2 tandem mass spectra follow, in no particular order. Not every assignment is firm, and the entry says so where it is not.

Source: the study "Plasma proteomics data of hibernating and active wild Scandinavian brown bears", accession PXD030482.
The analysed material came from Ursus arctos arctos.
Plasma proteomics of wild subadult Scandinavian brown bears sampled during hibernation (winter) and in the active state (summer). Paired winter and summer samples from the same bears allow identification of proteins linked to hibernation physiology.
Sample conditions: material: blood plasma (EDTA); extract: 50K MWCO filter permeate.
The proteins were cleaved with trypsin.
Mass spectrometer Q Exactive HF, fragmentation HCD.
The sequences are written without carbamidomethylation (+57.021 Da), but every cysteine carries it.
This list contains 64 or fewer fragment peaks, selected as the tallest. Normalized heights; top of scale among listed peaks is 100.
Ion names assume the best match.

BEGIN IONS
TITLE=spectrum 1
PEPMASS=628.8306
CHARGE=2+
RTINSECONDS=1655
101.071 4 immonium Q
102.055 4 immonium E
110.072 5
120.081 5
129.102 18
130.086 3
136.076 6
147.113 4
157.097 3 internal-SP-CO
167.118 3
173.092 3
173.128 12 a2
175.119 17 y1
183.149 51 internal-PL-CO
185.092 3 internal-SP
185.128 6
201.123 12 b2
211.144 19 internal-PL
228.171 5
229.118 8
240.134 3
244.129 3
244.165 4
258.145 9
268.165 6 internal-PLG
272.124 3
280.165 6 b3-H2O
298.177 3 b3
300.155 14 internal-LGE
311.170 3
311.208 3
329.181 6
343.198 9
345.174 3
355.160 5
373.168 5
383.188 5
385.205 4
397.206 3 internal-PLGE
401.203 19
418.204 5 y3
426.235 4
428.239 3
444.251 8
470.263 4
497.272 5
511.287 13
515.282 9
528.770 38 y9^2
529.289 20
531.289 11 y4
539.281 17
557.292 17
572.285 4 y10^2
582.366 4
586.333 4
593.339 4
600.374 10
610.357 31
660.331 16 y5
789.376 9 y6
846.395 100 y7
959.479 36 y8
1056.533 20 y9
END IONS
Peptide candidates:
* LSPLGEELQDR: 0.75

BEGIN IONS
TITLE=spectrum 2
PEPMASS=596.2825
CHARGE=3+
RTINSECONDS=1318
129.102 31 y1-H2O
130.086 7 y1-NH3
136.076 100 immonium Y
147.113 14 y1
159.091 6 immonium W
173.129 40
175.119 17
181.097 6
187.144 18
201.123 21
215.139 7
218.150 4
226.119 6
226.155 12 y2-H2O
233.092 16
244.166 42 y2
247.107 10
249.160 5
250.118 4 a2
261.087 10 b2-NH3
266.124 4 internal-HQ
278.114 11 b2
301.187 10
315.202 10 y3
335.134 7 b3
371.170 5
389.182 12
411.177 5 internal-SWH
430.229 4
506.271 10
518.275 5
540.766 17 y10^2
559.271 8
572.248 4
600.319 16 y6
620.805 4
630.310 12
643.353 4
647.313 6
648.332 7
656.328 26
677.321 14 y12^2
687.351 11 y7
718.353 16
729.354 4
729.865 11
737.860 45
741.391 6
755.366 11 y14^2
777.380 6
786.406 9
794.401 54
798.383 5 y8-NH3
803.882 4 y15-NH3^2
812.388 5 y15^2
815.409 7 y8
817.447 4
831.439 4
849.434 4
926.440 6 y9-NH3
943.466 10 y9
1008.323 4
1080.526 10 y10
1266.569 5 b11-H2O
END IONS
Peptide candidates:
* YNGVSWHQQSPGMAPK: 0.75